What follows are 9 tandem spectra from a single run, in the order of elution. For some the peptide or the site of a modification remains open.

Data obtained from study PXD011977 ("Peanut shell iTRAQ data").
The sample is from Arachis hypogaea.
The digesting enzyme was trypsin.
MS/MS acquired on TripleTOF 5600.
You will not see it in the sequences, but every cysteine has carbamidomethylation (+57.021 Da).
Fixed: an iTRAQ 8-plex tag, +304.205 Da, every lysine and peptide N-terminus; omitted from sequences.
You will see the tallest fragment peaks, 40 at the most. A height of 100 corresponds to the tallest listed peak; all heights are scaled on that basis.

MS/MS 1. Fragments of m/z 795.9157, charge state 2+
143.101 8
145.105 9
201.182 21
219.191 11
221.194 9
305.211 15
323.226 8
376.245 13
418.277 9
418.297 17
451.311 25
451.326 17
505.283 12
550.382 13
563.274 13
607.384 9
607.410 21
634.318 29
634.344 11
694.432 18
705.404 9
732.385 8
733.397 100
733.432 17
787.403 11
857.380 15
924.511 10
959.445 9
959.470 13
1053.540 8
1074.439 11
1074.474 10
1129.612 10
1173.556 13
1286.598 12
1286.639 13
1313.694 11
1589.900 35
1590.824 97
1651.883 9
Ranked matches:
* IVN[Deamidated]GDNVQEAAR, probability 75%
Observed mass: 1589.817 Da
Matched peaks:
intact tag	305.211
b1	418.297
y7	787.403
y9	959.445
y10	1074.474
y11	1173.556
prec	1590.824

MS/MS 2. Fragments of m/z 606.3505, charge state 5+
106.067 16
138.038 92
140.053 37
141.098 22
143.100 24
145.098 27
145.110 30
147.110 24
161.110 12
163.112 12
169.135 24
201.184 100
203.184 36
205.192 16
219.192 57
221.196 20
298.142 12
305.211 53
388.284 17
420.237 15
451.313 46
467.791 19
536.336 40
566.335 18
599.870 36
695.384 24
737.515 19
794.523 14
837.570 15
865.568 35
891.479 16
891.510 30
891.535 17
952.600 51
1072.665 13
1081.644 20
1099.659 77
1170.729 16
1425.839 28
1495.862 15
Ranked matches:
* KGATFTIDCTKPVEDK at M+1, probability 70%
Observed mass: 3026.716 Da (M+1 peak)
Matched peaks:
intact tag	305.211
y1	451.313
y2	566.335
y3	695.384
b1	737.515
b2	794.523
a3	837.570
b3	865.568
y5	891.510
b8-NH3	1425.839

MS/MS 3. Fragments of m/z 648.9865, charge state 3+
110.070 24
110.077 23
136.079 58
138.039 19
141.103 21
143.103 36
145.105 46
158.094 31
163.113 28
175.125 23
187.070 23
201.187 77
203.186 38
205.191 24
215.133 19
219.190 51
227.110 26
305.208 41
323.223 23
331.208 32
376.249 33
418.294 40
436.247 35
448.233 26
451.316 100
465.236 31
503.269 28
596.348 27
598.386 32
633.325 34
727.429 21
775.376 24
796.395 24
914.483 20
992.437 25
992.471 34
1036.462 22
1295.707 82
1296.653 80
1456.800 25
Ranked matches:
* CPAYINFGSQGN[Deamidated]GVR, probability 35%
Observed mass: 1943.938 Da
Matched peaks:
y1-NH3	158.094
intact tag	305.208
y3	331.208
b1	465.236
b3	633.325
y8	775.376
b4	796.395
y10	1036.462
b9-H2O	1296.653

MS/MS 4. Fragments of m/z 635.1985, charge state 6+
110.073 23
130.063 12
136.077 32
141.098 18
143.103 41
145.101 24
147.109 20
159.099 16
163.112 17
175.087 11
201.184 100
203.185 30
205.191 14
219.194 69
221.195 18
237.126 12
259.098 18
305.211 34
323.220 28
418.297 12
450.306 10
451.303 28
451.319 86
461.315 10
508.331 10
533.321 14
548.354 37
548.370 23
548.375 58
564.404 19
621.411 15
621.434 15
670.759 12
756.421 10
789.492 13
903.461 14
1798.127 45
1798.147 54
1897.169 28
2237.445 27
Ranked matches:
* RKPIKFDVLLNEEEDAQFATPK at M+1, probability 80%
* RKPIKFDVLLN[Deamidated]EEEDAQFATPK, probability 5%
The extra dalton could be deamidation or an isotope peak.
Observed mass: 3805.147 Da (M+1 peak)
Matched peaks for the first candidate:
intact tag	305.211
y1	451.319
b1	461.315
y2	548.370
b12+++	789.492
b7	1798.147
b11	2237.445

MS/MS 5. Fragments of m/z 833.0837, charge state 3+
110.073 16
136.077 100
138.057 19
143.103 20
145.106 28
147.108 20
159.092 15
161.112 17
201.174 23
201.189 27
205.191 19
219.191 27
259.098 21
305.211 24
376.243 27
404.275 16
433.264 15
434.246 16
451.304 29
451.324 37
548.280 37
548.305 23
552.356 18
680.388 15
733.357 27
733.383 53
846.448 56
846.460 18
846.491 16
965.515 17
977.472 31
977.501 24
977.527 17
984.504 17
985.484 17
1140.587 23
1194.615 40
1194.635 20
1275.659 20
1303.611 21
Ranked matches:
* AGN[Deamidated]ANIMYYPLSGQCTK, probability 80%
* AGNAN[Deamidated]IMYYPLSGQCTK, probability 15%
The peaks do not settle the modification site.
Observed mass: 2496.229 Da
Matched peaks for the first candidate:
immonium Y	136.077
intact tag	305.211
b1	376.243
b2	433.264
y1	451.324
b3	548.305
y2	552.356
b5	733.383
b6	846.460
b7	977.501
y6	984.504
b8	1140.587
y8	1194.635
b9	1303.611

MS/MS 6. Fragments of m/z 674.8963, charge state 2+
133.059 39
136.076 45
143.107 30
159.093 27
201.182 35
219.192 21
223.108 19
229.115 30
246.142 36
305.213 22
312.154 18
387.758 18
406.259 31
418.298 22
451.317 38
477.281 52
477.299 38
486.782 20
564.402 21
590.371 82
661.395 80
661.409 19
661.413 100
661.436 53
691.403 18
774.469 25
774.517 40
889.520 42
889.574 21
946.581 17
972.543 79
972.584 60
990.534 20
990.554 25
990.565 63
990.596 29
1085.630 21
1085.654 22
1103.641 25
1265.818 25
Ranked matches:
* TAIAIDTILN, probability 99%
Precursor error: -10.1 ppm
Backbone bonds with an ion: 8 of 9
Observed mass: 1347.778 Da
Matched peaks:
y1	133.059
y2-NH3	229.115
y2	246.142
b1	406.259
b2	477.299
b3	590.371
b4	661.413
b6	889.520
b7-H2O	972.543
b7	990.565
b8-H2O	1085.654
b8	1103.641

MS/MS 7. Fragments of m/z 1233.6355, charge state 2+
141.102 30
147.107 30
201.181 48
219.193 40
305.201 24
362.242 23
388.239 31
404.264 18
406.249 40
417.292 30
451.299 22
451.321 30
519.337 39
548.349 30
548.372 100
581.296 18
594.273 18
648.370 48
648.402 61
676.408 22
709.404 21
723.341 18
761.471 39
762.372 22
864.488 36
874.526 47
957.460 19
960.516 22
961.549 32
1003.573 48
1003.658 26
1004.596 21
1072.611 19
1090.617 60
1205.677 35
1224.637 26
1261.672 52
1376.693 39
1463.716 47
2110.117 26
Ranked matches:
* TLELLESN[Deamidated]SYFGMQPK, probability 98%
Precursor error: -16.6 ppm
Backbone bonds with an ion: 8 of 15
Observed mass: 2465.256 Da
Matched peaks:
y1	451.321
b2	519.337
y2	548.372
y10-H2O++	723.341
b4	761.471
y5	864.488
b7-H2O	1072.611
b7	1090.617
b8	1205.677
prec-H2O++	1224.637
y8	1261.672
y9	1376.693
y10	1463.716

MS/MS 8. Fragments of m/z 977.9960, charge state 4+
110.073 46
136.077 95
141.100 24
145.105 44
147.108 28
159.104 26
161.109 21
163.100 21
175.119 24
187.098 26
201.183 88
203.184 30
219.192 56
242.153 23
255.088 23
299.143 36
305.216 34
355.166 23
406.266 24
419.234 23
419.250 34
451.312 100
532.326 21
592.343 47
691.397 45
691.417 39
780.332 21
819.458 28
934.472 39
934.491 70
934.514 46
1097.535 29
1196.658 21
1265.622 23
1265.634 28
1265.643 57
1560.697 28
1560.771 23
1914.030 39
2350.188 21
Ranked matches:
* TWVQDYVSLYYASDN[Deamidated]EVTKDTELQK, probability 45%
* TWVQDYVSLYYASDNEVTKDTELQK at M+1, probability 15%
* TWVQDYVSLYYASDNEVTKDTELQ[Deamidated]K, probability 15%
Observed mass: 3907.955 Da
Matched peaks for the first candidate:
immonium Y	136.077
b1	406.266
y1	451.312
b2	592.343
b3	691.417
b4	819.458
b5	934.491
b6	1097.535
b8-H2O	1265.643
y11	1914.030
y15	2350.188

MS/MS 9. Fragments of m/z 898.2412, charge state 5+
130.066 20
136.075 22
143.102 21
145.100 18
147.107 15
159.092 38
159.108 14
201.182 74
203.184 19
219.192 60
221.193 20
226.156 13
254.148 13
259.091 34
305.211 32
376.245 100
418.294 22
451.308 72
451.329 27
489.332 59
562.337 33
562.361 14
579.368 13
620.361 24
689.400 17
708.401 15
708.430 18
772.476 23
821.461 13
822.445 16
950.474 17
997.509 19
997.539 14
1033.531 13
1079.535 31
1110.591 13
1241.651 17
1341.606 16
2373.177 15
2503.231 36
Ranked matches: no reliable match
Observed mass: 4486.170 Da